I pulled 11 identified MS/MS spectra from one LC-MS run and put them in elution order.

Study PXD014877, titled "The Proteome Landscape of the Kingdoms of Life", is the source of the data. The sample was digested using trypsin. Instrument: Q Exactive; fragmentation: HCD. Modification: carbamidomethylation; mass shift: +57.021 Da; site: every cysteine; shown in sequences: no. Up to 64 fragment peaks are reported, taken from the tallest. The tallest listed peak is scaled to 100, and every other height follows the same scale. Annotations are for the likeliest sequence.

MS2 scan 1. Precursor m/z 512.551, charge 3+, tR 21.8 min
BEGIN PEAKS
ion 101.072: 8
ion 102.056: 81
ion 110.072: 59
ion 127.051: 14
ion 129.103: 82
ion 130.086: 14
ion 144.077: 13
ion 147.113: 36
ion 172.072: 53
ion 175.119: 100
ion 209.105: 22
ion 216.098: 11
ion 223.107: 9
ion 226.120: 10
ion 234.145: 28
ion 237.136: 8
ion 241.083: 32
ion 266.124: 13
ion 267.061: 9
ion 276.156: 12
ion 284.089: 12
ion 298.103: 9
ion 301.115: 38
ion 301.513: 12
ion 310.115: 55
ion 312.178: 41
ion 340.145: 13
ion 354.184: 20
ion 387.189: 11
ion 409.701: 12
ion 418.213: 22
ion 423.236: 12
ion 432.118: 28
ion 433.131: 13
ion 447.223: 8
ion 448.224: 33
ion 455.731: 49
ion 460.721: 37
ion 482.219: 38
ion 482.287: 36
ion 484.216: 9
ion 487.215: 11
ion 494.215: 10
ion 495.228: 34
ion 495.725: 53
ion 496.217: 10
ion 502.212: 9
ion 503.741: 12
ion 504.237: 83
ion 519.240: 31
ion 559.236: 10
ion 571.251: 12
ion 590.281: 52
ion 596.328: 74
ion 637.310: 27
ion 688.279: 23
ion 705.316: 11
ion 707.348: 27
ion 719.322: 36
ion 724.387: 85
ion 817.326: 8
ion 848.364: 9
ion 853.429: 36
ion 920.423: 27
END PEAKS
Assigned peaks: 147.113 is y1 +K | 276.156 is y2 +E | 519.240 is y4 +NE | 590.281 is y5 +A | 719.322 is y6 +E | 848.364 is y7 +E | 559.236 is b5 | 688.279 is b6 +E | 817.326 is b7 +E | 129.103 is y1-H2O | 130.086 is y1-NH3 | 387.189 is y3-H2O | 502.212 is y4-NH3 | 102.056 is imm(E)
Best candidate: GDKEEEEEANEEK [strong]
Chemical formula: C60H94N16O31
Monoisotopic mass: 1534.6271 Da

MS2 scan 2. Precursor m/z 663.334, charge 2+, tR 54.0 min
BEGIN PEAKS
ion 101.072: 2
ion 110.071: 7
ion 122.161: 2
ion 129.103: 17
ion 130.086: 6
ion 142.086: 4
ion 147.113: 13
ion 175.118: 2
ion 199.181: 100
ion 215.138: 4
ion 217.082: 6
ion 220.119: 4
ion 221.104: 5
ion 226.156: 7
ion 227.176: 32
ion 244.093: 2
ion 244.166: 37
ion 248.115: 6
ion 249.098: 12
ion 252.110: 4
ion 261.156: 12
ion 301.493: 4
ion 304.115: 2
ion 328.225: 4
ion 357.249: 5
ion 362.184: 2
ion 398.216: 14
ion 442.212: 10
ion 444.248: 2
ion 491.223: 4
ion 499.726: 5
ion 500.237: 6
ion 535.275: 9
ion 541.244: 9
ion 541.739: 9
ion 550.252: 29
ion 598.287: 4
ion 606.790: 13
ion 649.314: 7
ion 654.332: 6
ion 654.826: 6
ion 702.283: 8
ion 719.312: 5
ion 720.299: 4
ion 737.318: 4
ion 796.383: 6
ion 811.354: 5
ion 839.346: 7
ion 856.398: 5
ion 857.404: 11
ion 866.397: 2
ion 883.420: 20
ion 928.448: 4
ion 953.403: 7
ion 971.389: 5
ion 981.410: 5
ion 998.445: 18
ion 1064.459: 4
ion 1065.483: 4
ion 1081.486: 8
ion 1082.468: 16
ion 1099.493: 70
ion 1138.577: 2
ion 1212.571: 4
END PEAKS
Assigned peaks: 147.113 is y1 +K | 261.156 is y2 +N | 398.216 is y3 +H | 535.275 is y4 +H | 649.314 is y5 +N | 796.383 is y6 +F | 883.420 is y7 +S | 442.212 is y7^2 | 998.445 is y8 +D | 499.726 is y8^2 | 1099.493 is y9 +T | 550.252 is y9^2 | 1212.571 is y10 +I | 606.790 is y10^2 | 227.176 is b2 +LI | 328.225 is b3 +T | 928.448 is b8 | 129.103 is y1-H2O | 130.086 is y1-NH3 | 866.397 is y7-NH3 | 981.410 is y8-NH3 | 1081.486 is y9-H2O | 1082.468 is y9-NH3 | 541.244 is y9-H2O^2 | 541.739 is y9-NH3^2 | 598.287 is y10-NH3^2 | 199.181 is a2 | 654.332 is precursor-H2O^2 | 654.826 is precursor-NH3^2 | 215.138 is int. IT | 217.082 is int. TD | 252.110 is int. NH | 304.115 is int. TDS | 110.071 is imm(H)
Best candidate: LITDSFNHHNK [very strong]
Chemical formula: C58H88N18O18
Monoisotopic mass: 1324.6524 Da

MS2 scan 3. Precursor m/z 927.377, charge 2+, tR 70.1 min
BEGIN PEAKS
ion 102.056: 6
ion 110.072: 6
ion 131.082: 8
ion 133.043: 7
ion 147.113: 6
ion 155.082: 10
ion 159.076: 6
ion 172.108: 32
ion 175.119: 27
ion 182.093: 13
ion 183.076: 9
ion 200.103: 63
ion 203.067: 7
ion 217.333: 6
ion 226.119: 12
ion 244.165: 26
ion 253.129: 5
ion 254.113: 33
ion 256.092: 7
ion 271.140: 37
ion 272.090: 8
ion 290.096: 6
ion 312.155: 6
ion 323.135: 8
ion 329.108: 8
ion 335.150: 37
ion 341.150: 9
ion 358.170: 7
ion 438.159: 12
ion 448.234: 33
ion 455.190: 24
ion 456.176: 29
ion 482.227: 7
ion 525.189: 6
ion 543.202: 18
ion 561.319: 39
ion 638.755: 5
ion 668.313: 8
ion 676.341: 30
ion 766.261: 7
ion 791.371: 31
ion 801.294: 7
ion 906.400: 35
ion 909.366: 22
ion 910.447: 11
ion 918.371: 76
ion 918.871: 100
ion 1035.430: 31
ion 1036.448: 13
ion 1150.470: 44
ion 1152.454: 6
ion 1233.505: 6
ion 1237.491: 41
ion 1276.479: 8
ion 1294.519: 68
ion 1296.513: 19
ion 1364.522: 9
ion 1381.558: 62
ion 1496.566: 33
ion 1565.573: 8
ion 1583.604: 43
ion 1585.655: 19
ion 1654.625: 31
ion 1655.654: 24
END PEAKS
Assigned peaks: 175.119 is y1 +R | 335.150 is y2 +C | 448.234 is y3 +L | 561.319 is y4 +L | 676.341 is y5 +D | 791.371 is y6 +D | 906.400 is y7 +D | 1035.430 is y8 +E | 1150.470 is y9 +D | 1237.491 is y10 +S | 1294.519 is y11 +G | 1381.558 is y12 +S | 1496.566 is y13 +D | 1583.604 is y14 +S | 1654.625 is y15 +A | 200.103 is b2 +QA | 271.140 is b3 +A | 358.170 is b4 +S | 638.755 is y11-H2O^2 | 1364.522 is y12-NH3 | 1565.573 is y14-H2O | 182.093 is b2-H2O | 183.076 is b2-NH3 | 253.129 is b3-H2O | 254.113 is b3-NH3 | 341.150 is b4-NH3 | 455.190 is b5-H2O | 456.176 is b5-NH3 | 543.202 is b6-NH3 | 801.294 is b9-H2O | 172.108 is a2 | 918.371 is precursor-H2O^2 | 918.871 is precursor-NH3^2 | 131.082 is int. AS-CO | 159.076 is int. AS | 203.067 is int. SD | 290.096 is int. SDS | 102.056 is imm(E) | 133.043 is imm(C(cam))
Best candidate: QAASDSGSDEDDDLLCR [very strong]
Chemical formula: C70H112N22O35S
Monoisotopic mass: 1852.7381 Da

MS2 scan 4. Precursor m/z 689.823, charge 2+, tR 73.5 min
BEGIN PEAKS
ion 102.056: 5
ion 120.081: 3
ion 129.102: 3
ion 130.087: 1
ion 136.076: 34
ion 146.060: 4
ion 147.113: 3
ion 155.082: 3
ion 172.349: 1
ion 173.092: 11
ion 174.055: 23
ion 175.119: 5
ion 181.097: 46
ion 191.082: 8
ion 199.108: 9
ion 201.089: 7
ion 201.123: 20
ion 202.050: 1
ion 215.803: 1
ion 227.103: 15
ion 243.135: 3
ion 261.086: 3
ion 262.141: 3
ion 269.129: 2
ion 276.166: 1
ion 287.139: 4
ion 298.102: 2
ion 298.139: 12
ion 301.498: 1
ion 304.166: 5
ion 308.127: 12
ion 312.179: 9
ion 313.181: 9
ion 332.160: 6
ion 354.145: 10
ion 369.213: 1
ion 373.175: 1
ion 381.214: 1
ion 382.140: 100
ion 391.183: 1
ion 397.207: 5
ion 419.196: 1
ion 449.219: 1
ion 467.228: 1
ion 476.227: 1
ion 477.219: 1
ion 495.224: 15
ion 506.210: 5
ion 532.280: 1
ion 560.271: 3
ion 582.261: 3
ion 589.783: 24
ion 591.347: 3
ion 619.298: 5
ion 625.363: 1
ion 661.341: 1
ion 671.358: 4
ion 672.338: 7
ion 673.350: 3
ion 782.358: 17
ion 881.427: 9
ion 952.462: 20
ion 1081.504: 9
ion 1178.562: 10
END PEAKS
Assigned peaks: 147.113 is y1 +K | 262.141 is y2 +D | 391.183 is y3 +E | 506.210 is y4 +D | 619.298 is y5 +I | 782.358 is y6 +Y | 881.427 is y7 +V | 952.462 is y8 +A | 1081.504 is y9 +E | 1178.562 is y10 +P | 589.783 is y10^2 | 201.089 is b2 +AE | 298.139 is b3 +P | 129.102 is y1-H2O | 130.087 is y1-NH3 | 373.175 is y3-H2O | 173.092 is a2 | 397.207 is int. PEAV | 560.271 is int. PEAVY | 102.056 is imm(E) | 136.076 is imm(Y)
Best candidate: AEPEAVYIDEDK [very strong]
Chemical formula: C60H91N13O24
Monoisotopic mass: 1377.6300 Da

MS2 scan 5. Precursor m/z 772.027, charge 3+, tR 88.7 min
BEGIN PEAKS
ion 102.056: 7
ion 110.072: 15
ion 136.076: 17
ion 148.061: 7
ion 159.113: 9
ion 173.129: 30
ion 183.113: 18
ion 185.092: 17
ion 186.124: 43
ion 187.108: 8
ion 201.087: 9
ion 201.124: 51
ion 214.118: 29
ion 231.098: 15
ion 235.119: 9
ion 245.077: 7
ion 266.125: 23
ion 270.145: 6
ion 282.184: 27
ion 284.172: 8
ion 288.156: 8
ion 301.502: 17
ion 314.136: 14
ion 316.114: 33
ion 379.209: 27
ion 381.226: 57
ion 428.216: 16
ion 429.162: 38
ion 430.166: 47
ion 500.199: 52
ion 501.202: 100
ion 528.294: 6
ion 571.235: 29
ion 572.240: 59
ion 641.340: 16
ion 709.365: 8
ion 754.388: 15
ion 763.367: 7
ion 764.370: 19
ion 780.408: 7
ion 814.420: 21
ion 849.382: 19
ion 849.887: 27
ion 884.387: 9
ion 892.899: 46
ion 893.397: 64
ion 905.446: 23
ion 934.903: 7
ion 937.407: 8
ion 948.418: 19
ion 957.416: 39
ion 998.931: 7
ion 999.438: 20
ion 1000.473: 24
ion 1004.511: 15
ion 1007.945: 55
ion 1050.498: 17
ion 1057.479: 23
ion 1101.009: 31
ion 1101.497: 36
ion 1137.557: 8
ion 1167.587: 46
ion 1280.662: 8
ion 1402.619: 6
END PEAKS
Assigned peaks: 284.172 is y2 +HK | 381.226 is y3 +P | 528.294 is y4 +F | 814.420 is y7 +SAQ | 1137.557 is y9 +HW | 849.382 is y14^2 | 892.899 is y15^2 +S | 957.416 is y16^2 +E | 1007.945 is y17^2 +T | 1057.479 is y18^2 +V | 201.124 is b2 +IS | 884.387 is y15-NH3^2 | 948.418 is y16-H2O^2 | 998.931 is y17-H2O^2 | 999.438 is y17-NH3^2 | 183.113 is b2-H2O | 282.184 is b3-H2O | 173.129 is a2 | 270.145 is int. SVT-H2O | 288.156 is int. SVT | 102.056 is imm(E) | 110.072 is imm(H) | 849.887 is y14^2 isotope | 893.397 is y15^2 isotope
Best candidate: ISVTESGNTCQHWSAQFPHK [very strong]
Chemical formula: C100H148N30O32S
Monoisotopic mass: 2313.0597 Da

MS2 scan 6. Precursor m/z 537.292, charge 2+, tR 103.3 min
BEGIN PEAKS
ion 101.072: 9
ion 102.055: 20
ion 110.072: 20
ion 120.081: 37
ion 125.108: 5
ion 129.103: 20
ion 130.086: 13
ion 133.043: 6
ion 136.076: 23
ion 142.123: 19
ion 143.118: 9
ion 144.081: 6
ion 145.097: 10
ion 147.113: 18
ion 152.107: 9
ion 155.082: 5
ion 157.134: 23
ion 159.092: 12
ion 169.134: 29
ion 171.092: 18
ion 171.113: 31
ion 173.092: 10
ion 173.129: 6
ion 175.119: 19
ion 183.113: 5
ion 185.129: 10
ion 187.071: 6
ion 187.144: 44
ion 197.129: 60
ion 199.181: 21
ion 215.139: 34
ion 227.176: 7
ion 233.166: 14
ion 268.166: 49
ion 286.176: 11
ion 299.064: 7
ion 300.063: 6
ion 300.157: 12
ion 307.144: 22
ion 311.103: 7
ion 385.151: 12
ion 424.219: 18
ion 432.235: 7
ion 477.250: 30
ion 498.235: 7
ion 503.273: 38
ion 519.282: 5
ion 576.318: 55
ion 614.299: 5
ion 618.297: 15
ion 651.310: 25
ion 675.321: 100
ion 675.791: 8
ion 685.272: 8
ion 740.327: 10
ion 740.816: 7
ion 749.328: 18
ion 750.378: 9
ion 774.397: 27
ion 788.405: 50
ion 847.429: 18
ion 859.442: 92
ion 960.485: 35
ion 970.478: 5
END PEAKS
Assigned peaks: 175.119 is y1 +R | 432.235 is y3 +WA | 503.273 is y4 +A | 618.297 is y5 +D | 675.321 is y6 +G | 788.405 is y7 +L | 859.442 is y8 +A | 960.485 is y9 +T | 215.139 is b2 +LT | 286.176 is b3 +A | 197.129 is b2-H2O | 268.166 is b3-H2O | 187.144 is a2 | 143.118 is int. LG-CO | 145.097 is int. TA-CO | 155.082 is int. TA-H2O | 157.134 is int. AL-CO | 171.113 is int. LG | 173.092 is int. TA | 185.129 is int. AL | 187.071 is int. DA | 159.092 is imm(W)
Best candidate: LTALGDAWAR [very strong]
Chemical formula: C48H76N14O14
Monoisotopic mass: 1072.5665 Da

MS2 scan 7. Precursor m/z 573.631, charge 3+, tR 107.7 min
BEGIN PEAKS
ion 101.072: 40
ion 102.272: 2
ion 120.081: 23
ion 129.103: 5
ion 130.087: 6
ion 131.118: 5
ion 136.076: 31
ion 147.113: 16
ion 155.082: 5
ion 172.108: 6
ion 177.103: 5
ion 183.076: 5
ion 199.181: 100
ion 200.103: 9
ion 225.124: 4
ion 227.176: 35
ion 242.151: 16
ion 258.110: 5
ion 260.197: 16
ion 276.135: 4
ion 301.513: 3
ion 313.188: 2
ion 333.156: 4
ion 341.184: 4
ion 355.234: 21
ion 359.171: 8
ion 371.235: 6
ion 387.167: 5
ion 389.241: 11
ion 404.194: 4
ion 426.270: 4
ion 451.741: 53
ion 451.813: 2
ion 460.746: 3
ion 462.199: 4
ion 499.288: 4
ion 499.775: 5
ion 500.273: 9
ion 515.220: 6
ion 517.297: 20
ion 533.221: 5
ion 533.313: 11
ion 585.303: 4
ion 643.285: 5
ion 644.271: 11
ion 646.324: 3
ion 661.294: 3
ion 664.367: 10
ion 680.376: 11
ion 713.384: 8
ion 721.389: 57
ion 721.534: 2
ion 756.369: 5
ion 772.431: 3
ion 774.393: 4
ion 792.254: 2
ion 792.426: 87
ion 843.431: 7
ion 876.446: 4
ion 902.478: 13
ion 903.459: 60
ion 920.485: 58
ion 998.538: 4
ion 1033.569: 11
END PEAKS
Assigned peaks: 533.313 is y5 | 680.376 is y6 +F | 843.431 is y7 +Y | 371.235 is b3 +KLE | 500.273 is b4 +E | 713.384 is b6 +NV | 876.446 is b7 +Y | 120.081 is imm(F) | 136.076 is imm(Y)
Best candidate: KLEENVYYFGTTVR [strong]
Chemical formula: C79H119N19O24
Monoisotopic mass: 1717.8675 Da
Probable second peptide in the scan: LLQAGFQELK [z=2] - 147.113 is y1 | 227.176 is b2 | 260.197 is y2 | 355.234 is b3 | 389.241 is y3 | 426.270 is b4 | 517.297 is y4 | 664.367 is y5 | 721.389 is y6 | 792.426 is y7 | 920.485 is y8 | 1033.569 is y9

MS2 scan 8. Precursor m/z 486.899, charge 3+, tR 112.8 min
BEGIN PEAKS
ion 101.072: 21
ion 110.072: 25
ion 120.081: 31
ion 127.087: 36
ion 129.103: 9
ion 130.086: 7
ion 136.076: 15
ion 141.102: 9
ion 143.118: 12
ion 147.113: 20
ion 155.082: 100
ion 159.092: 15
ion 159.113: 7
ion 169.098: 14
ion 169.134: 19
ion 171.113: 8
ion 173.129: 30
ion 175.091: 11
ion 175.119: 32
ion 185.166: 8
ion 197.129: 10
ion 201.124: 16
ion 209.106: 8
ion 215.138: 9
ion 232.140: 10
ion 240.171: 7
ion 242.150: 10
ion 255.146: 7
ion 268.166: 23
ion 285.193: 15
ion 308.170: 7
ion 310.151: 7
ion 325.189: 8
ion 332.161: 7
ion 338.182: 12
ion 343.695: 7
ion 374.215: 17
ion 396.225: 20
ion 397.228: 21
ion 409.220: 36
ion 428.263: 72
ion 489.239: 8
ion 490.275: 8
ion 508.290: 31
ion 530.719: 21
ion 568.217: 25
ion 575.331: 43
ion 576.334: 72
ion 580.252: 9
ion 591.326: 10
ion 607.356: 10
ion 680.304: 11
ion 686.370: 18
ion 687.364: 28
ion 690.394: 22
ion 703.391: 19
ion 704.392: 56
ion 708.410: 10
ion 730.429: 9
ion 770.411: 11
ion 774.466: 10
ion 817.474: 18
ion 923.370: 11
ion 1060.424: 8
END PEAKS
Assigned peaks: 147.113 is y1 +K | 923.370 is y6 | 1060.424 is y7 +H | 530.719 is y7^2 | 580.252 is y8^2 +V | 680.304 is y10^2 +SI | 129.103 is y1-H2O | 130.086 is y1-NH3 | 169.098 is b2-H2O | 159.113 is a2 | 110.072 is imm(H) | 159.092 is imm(W)
Best candidate: VSIVHEDWCWK [strong]
Chemical formula: C67H95N17O18S
Monoisotopic mass: 1457.6762 Da

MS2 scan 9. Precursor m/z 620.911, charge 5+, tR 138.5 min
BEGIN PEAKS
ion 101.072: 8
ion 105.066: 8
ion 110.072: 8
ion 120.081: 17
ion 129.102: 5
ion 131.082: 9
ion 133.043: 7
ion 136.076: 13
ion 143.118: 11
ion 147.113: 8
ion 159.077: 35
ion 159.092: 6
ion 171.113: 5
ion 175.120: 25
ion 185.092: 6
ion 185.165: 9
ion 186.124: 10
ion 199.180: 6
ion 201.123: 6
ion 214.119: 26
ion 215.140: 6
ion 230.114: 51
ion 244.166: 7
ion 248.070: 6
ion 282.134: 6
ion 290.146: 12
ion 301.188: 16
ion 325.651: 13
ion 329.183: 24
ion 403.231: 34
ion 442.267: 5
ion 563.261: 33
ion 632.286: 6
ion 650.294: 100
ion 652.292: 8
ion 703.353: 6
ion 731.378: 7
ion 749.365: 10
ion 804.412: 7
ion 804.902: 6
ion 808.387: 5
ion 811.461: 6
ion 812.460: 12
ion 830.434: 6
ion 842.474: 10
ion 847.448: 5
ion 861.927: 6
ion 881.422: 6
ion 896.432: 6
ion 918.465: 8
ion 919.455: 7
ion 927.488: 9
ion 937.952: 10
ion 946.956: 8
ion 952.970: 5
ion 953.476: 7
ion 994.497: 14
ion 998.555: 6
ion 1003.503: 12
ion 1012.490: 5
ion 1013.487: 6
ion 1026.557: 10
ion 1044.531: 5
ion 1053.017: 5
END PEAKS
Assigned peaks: 175.120 is y1 +R | 290.146 is y2 +D | 403.231 is y3 +L | 563.261 is y4 +C | 282.134 is y4^2 | 650.294 is y5 +S | 325.651 is y5^2 | 749.365 is y6 +V | 159.077 is b2 +TG | 230.114 is b3 +A | 329.183 is b4 +V | 442.267 is b5 +I | 632.286 is y5-H2O | 131.082 is a2 | 301.188 is a4 | 143.118 is int. AV-CO | 171.113 is int. AV | 201.123 is int. TV | 215.140 is int. TL | 248.070 is int. SC | 101.072 is imm(Q) | 110.072 is imm(H) | 133.043 is imm(C(cam))
Best candidate: TGAVIDQQQIQHTLHHQLDSTVSCLDR [strong]
Chemical formula: C129H210N42O45S
Monoisotopic mass: 3099.5156 Da

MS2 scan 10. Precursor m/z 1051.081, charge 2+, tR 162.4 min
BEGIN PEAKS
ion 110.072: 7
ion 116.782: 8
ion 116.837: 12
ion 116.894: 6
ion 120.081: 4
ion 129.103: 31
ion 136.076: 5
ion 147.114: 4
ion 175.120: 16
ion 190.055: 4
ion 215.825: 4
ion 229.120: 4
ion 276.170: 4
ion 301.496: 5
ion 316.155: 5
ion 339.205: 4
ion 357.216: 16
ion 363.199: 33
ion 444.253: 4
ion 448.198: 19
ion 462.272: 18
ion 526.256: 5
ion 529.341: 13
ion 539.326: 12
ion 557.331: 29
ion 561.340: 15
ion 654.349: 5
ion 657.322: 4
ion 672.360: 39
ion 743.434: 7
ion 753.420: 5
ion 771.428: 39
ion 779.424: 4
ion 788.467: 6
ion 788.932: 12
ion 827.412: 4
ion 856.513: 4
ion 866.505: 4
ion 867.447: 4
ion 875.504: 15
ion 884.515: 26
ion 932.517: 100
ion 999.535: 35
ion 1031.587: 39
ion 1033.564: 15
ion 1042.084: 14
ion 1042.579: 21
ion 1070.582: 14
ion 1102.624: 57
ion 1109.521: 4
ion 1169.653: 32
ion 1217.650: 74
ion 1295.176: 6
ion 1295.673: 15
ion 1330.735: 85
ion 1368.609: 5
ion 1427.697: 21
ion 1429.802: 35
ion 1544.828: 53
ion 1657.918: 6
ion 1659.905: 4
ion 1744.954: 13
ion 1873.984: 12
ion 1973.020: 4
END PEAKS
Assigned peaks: 175.120 is y1 +R | 276.170 is y2 +T | 363.199 is y3 +S | 462.272 is y4 +V | 561.340 is y5 +V | 788.467 is y7 +NI | 875.504 is y8 +S | 932.517 is y9 +G | 1031.587 is y10 +V | 1102.624 is y11 +A | 1217.650 is y12 +D | 1330.735 is y13 +L | 1429.802 is y14 +V | 1544.828 is y15 +D | 1657.918 is y16 +I | 1744.954 is y17 +S | 1873.984 is y18 +E | 357.216 is b3 +KVE | 444.253 is b4 +S | 557.331 is b5 +I | 672.360 is b6 +D | 771.428 is b7 +V | 884.515 is b8 +L | 999.535 is b9 +D | 1070.582 is b10 +A | 1169.653 is b11 +V | 339.205 is b3-H2O | 539.326 is b5-H2O | 654.349 is b6-H2O | 753.420 is b7-H2O | 866.505 is b8-H2O | 1295.673 is b13-H2O | 743.434 is a7 | 856.513 is a8 | 1042.084 is precursor-H2O^2 | 1042.579 is precursor-NH3^2 | 229.120 is int. VE
Best candidate: KVESIDVLDAVGSNIVVSTR [very strong]
Chemical formula: C90H157N25O32
Monoisotopic mass: 2100.1426 Da

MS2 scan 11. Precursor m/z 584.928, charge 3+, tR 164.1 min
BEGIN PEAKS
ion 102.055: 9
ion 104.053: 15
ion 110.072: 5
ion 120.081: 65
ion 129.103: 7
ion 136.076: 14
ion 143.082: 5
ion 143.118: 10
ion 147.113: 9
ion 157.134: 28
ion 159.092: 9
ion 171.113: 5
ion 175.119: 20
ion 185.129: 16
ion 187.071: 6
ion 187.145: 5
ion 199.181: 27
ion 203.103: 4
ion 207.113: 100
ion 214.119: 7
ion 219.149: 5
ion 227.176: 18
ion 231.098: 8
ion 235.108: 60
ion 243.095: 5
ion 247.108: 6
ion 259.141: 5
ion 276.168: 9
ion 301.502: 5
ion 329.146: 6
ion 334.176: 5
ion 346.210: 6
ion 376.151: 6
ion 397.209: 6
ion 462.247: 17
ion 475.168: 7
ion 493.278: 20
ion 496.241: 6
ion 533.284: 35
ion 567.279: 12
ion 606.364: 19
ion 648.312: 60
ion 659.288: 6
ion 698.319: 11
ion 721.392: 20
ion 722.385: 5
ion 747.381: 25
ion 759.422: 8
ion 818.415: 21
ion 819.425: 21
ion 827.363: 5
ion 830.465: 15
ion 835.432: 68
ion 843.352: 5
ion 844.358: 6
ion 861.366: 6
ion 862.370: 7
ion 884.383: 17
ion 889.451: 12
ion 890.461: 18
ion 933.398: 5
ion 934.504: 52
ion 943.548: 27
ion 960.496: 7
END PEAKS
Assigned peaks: 147.113 is y1 +K | 496.241 is y4 +DSF | 567.279 is y5 +A | 698.319 is y6 +M | 827.363 is y7 +E | 884.383 is y8 +G | 129.103 is y1-H2O | 376.151 is b3-H2O | 102.055 is a1 | 104.053 is imm(M) | 120.081 is imm(F) | 136.076 is imm(Y)
Best candidate: EYTLQSFGEMADSFK [strong]
Chemical formula: C78H113N17O27S
Monoisotopic mass: 1751.7713 Da